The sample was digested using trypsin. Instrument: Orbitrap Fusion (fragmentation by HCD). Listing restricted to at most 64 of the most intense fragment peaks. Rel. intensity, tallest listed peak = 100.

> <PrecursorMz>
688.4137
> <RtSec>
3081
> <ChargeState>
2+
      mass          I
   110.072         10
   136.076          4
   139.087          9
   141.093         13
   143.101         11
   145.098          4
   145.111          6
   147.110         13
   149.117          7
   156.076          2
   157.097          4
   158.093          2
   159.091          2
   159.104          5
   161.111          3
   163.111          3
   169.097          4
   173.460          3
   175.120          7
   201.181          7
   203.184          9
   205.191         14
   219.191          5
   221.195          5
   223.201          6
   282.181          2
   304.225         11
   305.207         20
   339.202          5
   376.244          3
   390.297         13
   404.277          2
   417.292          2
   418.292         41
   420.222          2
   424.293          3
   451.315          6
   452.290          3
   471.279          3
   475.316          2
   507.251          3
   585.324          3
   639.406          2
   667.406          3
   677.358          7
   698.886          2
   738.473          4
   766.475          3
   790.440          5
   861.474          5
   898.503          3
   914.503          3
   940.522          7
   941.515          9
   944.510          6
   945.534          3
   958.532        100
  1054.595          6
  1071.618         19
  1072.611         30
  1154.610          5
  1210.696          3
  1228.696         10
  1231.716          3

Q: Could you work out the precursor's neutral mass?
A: 1374.813 Da, where the mass equals 2 times (m/z − 1.00728).

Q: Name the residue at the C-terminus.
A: Arginine (R).

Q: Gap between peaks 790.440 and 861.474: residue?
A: The gap comes to 71.034. The residue that fits is alanine (A), residue mass 71.037.

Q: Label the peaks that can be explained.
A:
| m/z | ion |
|---|---|
| 175.120 | y1+ +R |
| 420.222 | y4+ +TSG |
| 507.251 | y5+ +S |
| 677.358 | y7+ +GL |
| 790.440 | y8+ +L |
| 861.474 | y9+ +A |
| 958.532 | y10+ +P |
| 418.292 | b1+ +(itraq8)-I |
| 158.093 | y1-NH3+ |
| 940.522 | y10-H2O+ |
| 941.515 | y10-NH3+ |
| 738.473 | b5-H2O+ |
| 390.297 | a1+ |
| 282.181 | int PAL |
| 339.202 | int PALG |
| 452.290 | int PALGL |

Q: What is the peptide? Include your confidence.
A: (itraq8)-IPALGLSTSGR (almost certain)

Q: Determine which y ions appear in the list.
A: y1, y4, y5, y7, y8, y9 and y10.

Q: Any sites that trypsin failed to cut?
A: There are none.

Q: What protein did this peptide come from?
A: Titin (A0A8D0P1X1), residues 2379 to 2389; the same sequence is also encoded elsewhere (other genes: 31).